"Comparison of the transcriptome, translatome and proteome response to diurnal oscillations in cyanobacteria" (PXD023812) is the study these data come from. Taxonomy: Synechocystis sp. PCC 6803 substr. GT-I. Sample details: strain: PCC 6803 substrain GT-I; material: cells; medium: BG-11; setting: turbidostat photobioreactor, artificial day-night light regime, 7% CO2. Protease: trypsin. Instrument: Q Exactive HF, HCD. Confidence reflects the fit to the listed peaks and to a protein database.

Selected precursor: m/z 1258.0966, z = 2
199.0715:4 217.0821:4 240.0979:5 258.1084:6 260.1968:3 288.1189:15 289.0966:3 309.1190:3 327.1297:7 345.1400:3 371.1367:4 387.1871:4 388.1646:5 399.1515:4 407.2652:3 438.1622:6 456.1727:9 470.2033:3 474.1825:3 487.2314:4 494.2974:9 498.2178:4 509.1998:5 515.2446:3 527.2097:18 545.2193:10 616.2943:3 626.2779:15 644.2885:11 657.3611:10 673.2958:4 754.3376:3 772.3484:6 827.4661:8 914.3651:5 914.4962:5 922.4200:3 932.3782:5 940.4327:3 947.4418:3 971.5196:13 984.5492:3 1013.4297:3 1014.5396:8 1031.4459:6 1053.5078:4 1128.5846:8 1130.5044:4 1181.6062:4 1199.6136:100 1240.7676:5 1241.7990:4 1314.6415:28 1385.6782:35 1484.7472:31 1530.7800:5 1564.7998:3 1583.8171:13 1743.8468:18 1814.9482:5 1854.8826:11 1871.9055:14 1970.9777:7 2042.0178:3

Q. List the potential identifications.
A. {"EQSEAVQC(+57.02)VVADPMGSGLYSFIK": "99%"}

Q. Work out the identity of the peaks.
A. 199.0715 is int. SE-18 | 217.0821 is int. SE | 240.0979 is b2-18 | 258.1084 is b2 | 260.1968 is y2 | 288.1189 is int. SEA | 289.0966 is int. QC(+57.02) | 327.1297 is b3-18 | 345.1400 is b3 | 387.1871 is int. SEAV | 388.1646 is int. VQC(+57.02) | 407.2652 is y3 | 456.1727 is b4-18 | 474.1825 is b4 | 487.2314 is int. VQC(+57.02)V | 494.2974 is y4 | 527.2097 is b5-18 | 545.2193 is b5 | 616.2943 is a6 | 626.2779 is b6-18 | 644.2885 is b6 | 657.3611 is y5 | 754.3376 is b7-18 | 772.3484 is b7 | 827.4661 is y7 | 914.3651 is b8-18 | 914.4962 is y8 | 932.3782 is b8 | 971.5196 is y9 | 1013.4297 is b9-18 | 1031.4459 is b9 | 1130.5044 is b10 | 1181.6062 is y11-18 | 1199.6136 is y11 | 1314.6415 is y12 | 1385.6782 is y13 | 1484.7472 is y14 | 1583.8171 is y15 | 1743.8468 is y16 | 1854.8826 is y17-17 | 1871.9055 is y17 | 1970.9777 is y18 | 2042.0178 is y19